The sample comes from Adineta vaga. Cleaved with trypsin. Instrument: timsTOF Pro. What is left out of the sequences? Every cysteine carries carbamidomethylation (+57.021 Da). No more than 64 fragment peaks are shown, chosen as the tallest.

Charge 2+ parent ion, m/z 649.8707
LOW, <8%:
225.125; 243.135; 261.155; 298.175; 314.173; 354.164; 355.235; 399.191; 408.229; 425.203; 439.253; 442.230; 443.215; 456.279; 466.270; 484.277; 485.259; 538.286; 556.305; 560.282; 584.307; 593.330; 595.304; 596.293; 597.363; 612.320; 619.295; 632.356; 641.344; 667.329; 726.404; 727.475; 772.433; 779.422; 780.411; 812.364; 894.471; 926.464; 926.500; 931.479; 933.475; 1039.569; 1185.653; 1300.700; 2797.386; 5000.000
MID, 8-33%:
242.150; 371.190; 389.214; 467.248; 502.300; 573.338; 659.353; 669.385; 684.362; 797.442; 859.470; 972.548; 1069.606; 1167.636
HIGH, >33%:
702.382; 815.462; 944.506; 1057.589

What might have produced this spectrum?
LQLELEALQNK (prob. 99%)

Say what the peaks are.
261.155 = y2 | 389.214 = y3 | 502.300 = y4 | 573.338 = y5 | 702.382 = y6 | 815.462 = y7 | 944.506 = y8 | 1057.589 = y9 | 1185.653 = y10 | 593.330 = y10++ | 242.150 = b2 | 355.235 = b3 | 484.277 = b4 | 597.363 = b5 | 726.404 = b6 | 797.442 = b7 | 556.305 = y5-NH3 | 684.362 = y6-H2O | 926.500 = y8-H2O | 1039.569 = y9-H2O | 1167.636 = y10-H2O | 225.125 = b2-NH3 | 466.270 = b4-H2O | 467.248 = b4-NH3 | 779.422 = b7-H2O | 780.411 = b7-NH3 | 456.279 = a4 | 243.135 = int LE | 314.173 = int LEA | 371.190 = int QLE | 442.230 = int EALQ | 443.215 = int ELEA | 485.259 = int LELE

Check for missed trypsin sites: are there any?
No missed cleavages.

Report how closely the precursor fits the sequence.
The theoretical value, m/z 649.8694, yields a relative error of +2.1 ppm.

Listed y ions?
y2, y3, y4, y5, y6, y7, y8, y9 and y10.